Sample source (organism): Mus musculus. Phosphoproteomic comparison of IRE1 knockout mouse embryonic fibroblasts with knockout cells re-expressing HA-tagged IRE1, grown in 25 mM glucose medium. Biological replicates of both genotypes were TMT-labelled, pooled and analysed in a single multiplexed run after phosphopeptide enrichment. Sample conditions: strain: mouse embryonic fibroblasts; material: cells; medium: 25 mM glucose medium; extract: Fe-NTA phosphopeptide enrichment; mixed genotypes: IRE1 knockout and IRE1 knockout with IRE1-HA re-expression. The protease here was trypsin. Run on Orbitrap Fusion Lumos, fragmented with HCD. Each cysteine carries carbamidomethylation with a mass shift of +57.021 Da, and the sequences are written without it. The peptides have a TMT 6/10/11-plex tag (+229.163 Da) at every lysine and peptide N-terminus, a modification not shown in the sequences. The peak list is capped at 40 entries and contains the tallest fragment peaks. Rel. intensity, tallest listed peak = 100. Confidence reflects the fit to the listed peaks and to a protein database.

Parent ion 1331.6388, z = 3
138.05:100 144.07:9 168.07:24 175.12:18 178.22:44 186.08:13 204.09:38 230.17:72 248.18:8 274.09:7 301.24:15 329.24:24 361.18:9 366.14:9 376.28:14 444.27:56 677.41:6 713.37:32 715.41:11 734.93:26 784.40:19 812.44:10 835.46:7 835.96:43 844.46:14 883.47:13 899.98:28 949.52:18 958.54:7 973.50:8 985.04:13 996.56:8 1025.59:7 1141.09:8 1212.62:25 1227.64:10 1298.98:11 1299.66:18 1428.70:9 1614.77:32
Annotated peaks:
175.12  y1+
230.17  whole tag
301.24  a1+
329.24  b1+
361.18  y3+
444.27  b2+
677.41  b9++
713.37  b5+
715.41  y6+
734.93  b10++
812.44  b6+
835.96  b12++
844.46  y7+
883.47  b7+
899.98  b13++
949.52  b14++
973.50  y8+
985.04  b15++
996.56  b8+
1141.09  b18-H3PO4++
1212.62  y11+
1298.98  precursor-H3PO4+++
1299.66  y12+
1428.70  y13+
1614.77  y15+
Ranked matches: {"VDGPDVALKDSDQVAQS(ph)DGEESPAAEEQLLGER": 0.99}
Modifications: phosphorylation on S17 | Formula: C158[13C]8H269N42[15N]2O67P | Theoretical neutral mass: 3991.8941 Da | Explained intensity: 63% | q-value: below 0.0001 | Protein: Protein transport protein Sec31A (Sec31a, Q3UPL0) | Location: 510-542 | Neutral mass: 3991.895 Da